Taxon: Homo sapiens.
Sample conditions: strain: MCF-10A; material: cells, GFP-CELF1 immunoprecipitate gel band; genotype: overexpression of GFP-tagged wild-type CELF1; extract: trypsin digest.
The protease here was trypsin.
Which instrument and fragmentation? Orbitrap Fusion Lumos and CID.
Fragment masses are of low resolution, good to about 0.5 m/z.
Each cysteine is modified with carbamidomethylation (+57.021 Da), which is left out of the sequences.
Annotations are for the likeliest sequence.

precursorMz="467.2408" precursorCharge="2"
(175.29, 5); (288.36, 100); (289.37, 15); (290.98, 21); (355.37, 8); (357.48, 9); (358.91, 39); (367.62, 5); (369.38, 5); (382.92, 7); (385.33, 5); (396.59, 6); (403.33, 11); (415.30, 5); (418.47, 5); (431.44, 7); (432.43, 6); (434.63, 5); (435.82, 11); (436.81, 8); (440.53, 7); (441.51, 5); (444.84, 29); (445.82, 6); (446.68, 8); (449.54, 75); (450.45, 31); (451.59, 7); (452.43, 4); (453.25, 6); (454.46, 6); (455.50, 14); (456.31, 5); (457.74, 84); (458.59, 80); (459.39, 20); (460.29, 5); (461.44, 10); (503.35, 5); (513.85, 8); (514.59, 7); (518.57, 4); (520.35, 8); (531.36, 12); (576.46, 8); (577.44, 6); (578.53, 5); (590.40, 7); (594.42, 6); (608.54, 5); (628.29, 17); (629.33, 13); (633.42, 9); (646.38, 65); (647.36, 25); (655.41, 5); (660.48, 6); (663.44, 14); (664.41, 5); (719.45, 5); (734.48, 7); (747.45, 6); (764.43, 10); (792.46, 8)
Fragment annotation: 175.29 -> y1, 288.36 -> y2, 660.48 -> y5, 747.45 -> y6, 646.38 -> b5, 628.29 -> b5-H2O, 503.35 -> a4, 403.33 -> y3 or b3, 531.36 -> y4 or b4, 457.74 -> parent-H2O++, 647.36 -> b5 isotope
Call: WSEKDLR
Estimated confidence: 98%
Modified residues: none
Error: -4.9 ppm
Intensity explained: 35%
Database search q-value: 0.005
From protein: CUGBP Elav-like family member 1 (CELF1, Q92879)
Protein positions: 27-33
Precursor neutral mass: 932.467 Da